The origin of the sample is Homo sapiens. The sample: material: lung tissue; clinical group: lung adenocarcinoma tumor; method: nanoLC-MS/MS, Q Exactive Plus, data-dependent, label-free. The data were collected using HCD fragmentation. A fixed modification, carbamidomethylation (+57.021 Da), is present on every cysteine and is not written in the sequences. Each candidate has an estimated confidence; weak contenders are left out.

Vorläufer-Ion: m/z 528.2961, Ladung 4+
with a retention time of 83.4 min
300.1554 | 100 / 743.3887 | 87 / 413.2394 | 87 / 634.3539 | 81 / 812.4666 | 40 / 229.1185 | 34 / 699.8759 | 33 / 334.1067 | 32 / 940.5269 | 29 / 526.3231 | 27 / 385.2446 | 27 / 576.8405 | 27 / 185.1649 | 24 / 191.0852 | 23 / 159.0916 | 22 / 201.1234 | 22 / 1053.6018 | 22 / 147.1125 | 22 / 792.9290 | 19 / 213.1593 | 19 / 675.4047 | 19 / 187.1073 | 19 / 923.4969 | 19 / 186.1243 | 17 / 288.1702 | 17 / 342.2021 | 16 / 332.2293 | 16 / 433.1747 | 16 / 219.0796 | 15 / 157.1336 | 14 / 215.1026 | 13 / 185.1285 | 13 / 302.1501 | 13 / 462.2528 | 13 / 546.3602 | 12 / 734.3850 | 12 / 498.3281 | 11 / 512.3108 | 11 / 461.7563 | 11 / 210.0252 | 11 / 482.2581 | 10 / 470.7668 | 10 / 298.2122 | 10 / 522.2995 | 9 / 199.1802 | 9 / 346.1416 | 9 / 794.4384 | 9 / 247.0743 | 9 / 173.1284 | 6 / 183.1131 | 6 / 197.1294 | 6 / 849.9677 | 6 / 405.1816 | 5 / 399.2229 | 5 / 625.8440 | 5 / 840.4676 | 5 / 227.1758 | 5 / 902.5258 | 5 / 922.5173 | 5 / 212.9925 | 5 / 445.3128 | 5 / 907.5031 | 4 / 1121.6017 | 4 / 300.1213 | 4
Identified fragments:
- y1 +K, 147.1125
- y3 +GK, 332.2293
- y4 +I, 445.3128
- y5 +T, 546.3602
- y6 +E, 675.4047
- y7 +H, 812.4666
- y8 +Q, 940.5269
- y8^2, 470.7668
- y9 +I, 1053.6018
- y10^2 +V, 576.8405
- y11^2 +D, 634.3539
- y12^2 +M, 699.8759
- y13^2 +S, 743.3887
- y14^2 +V, 792.9290
- b2 +LD, 229.1185
- b3 +A, 300.1554
- b4 +L, 413.2394
- b5 +I, 526.3231
- y8-18, 922.5173
- y8-17, 923.4969
- y8-18^2, 461.7563
- y8-17^2, 462.2528
- y11-17^2, 625.8440
- y13-18^2, 734.3850
- y15-18^2, 840.4676
- a2, 201.1234
- a4, 385.2446
- a5, 498.3281
- int AL-28, 157.1336
- int AL, 185.1285
- int IV-28, 185.1649
- int GK, 186.1243
- int VS, 187.1073
- int SM-28, 191.0852
- int LI-28, 199.1802
- int IV, 213.1593
- int DV, 215.1026
- int SM, 219.0796
- int LI, 227.1758
- int MD, 247.0743
- int ALI, 298.2122
- int SMD, 334.1067
- int MDV, 346.1416
- int VSMD, 433.1747
Peptide: LDALIVSMDVIQHETIGKK (prob. 99%)
Formula: C93H160N24O29S
Monoisotopic mass: 2109.1504 Da
Backbone bonds with an ion: 16 of 18
Protein: X-ray repair cross-complementing protein 5 (XRCC5, P13010)
Location: 108-126
Measured neutral mass: 2109.155 Da
Residues the ladder does not order: L1-D2, G17-K18